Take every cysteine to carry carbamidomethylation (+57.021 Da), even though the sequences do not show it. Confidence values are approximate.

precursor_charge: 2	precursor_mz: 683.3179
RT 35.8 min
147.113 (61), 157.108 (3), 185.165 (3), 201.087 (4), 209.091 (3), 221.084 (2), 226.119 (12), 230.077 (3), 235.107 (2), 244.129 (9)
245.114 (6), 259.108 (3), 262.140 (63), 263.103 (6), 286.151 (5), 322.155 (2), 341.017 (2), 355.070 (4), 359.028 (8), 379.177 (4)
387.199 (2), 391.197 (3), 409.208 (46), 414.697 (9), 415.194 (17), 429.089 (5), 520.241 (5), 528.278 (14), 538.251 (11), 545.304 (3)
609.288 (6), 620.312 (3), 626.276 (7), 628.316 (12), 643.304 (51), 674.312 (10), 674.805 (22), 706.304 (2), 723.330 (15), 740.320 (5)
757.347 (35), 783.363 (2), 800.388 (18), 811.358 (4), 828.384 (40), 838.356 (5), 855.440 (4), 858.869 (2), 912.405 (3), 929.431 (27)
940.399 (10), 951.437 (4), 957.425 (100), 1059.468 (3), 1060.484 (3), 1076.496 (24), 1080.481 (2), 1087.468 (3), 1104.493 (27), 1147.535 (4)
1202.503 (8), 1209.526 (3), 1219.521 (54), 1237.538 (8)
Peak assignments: 147.113 -> y1 +K; 262.140 -> y2 +D; 409.208 -> y3 +F; 538.251 -> y4 +E; 609.288 -> y5 +A; 723.330 -> y6 +N; 838.356 -> y7 +D; 951.437 -> y8 +I; 1080.481 -> y9 +E; 1209.526 -> y10 +E; 286.151 -> b2 +RE; 415.194 -> b3 +E; 528.278 -> b4 +I; 643.304 -> b5 +D; 322.155 -> b5^2+; 757.347 -> b6 +N; 379.177 -> b6^2+; 828.384 -> b7 +A; 414.697 -> b7^2+; 957.425 -> b8 +E; 1104.493 -> b9 +F; 1219.521 -> b10 +D; 244.129 -> y2-H2O; 245.114 -> y2-NH3; 391.197 -> y3-H2O; 520.241 -> y4-H2O; 706.304 -> y6-NH3; 626.276 -> b5-NH3; 740.320 -> b6-NH3; 811.358 -> b7-NH3; 940.399 -> b8-NH3; 1087.468 -> b9-NH3; 1202.503 -> b10-NH3; 387.199 -> a3; 800.388 -> a7; 929.431 -> a8; 1076.496 -> a9; 674.312 -> precursor-H2O^2+; 674.805 -> precursor-NH3^2+; 201.087 -> internal-AE; 230.077 -> internal-DN; 235.107 -> internal-FD-CO; 263.103 -> internal-FD
Candidate: REEIDNAEFDK
Match probability: 99%
Calculated mass: 1364.6208 Da
Cleavages seen: 10 of 10
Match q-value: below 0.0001
Precursor neutral mass: 1364.621 Da

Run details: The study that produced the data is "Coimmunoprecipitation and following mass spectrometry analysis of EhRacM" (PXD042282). The sample under study is from Entamoeba histolytica HM-1:IMSS. The sample: strain: HM-1:IMSS; material: trophozoites; genotype: HA-EhRacM overexpression; treatment: DSP crosslinking; medium: BIS medium; extract: anti-HA co-immunoprecipitation eluate. Proteins were proteolysed with trypsin. Run on Orbitrap Fusion Lumos.